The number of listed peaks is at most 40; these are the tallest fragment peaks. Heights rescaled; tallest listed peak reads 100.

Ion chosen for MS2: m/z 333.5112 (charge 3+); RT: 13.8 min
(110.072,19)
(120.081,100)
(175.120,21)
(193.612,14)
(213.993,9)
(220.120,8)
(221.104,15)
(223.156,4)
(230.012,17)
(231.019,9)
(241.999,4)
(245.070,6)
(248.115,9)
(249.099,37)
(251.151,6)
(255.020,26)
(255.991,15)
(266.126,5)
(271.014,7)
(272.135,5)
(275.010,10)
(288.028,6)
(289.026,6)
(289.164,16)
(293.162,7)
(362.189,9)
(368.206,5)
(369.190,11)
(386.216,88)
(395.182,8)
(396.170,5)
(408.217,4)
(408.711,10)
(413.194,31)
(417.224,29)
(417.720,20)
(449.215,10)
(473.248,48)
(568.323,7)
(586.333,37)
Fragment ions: {"175.12": "y1 +R", "289.16": "y2 +N", "386.22": "y3 +P", "193.61": "y3^2+", "473.25": "y4 +S", "586.33": "y5 +L", "413.19": "b3 +FQH", "272.14": "y2-NH3", "368.21": "y3-H2O", "369.19": "y3-NH3", "568.32": "y5-H2O", "417.22": "y7-H2O^2+", "417.72": "y7-NH3^2+", "395.18": "b3-H2O", "396.17": "b3-NH3", "223.16": "internal HL-CO", "251.15": "internal HL", "266.13": "internal QH", "110.07": "H immonium", "120.08": "F immonium"}
Peptide candidates:
1. FQHLSPNR - 99%
PTMs: none | Molecular formula: C44H67N15O12 | Calculated mass: 997.5094 Da | Neutral mass: 997.512 Da | Residues whose order the peaks leave open: F1-H3

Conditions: Source species: Homo sapiens. Ions fragmented via HCD.